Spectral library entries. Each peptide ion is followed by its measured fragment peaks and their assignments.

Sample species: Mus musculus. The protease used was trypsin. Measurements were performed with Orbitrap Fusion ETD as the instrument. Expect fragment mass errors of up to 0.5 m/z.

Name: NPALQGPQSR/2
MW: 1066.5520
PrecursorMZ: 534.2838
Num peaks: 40
379.10 9 b4-NH3
396.17 13 b4
433.84 20
448.82 9
470.43 9
476.56 8
477.38 26 y9^2
484.74 16
485.86 12
487.18 14 y4
488.29 9
489.36 16
490.33 16
491.27 10
494.38 10
496.34 9
503.08 10
503.82 8
504.80 13
506.00 9
507.08 11
511.92 33
512.68 16
513.34 11
514.41 13
515.53 40
516.41 100
517.23 37
519.83 12
522.31 19
524.43 39
525.45 90 prec-H2O^2
526.27 21
527.66 10
544.24 41 y5
545.22 12 y5 iso1
672.24 40 y6
673.29 11 y6 iso1
785.42 18 y7
786.33 9 y7 iso1
Confidence: 99%

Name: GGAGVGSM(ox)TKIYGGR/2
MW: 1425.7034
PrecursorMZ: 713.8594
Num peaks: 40
450.14 13
468.18 23 b7-H2O
471.33 8 y8^2
486.08 9 b7
556.30 16
600.09 11
657.34 8 y13^2
661.94 8
669.38 20
670.13 8
679.23 8
680.48 9
682.47 8
683.41 13
684.25 13
685.40 13 y14^2
690.98 8
692.04 47
693.00 31
694.17 12
695.43 38
696.37 48
697.44 21
699.21 12
700.78 14
701.60 11
702.24 11
703.47 8
704.64 39 prec-H2O^2
705.41 27
793.91 9
823.07 8
871.36 9
918.37 7
940.78 9
941.50 100 y8
942.45 51 y8 iso1
975.39 9 b11
1028.45 8 y9
1085.48 8 y10
Confidence: 99%

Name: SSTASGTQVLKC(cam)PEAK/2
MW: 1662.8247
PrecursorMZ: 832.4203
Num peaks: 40
444.15 40 y4
604.16 72 y5
659.44 35 y12^2 or b13^2
685.54 32
702.33 28 b8-H2O
714.31 25 y6-H2O
717.44 23
732.39 81 y6
745.34 44 y14^2
767.41 23
768.47 21
769.69 23
783.29 33
784.41 29
786.55 41
787.52 33
788.44 25
793.48 31
795.36 26
797.25 26
800.43 27
801.54 76
802.50 48
803.52 40
813.33 27
814.26 100
815.15 65
816.74 23
819.66 21
823.11 32 prec-H2O^2
823.90 49
845.31 49 y7
846.49 27 y7 iso1
914.41 24 b10-H2O
944.48 47 y8
1072.50 29 y9
1220.64 35 b12
1230.55 22 y11
1231.55 22
1447.62 29
Confidence: 99%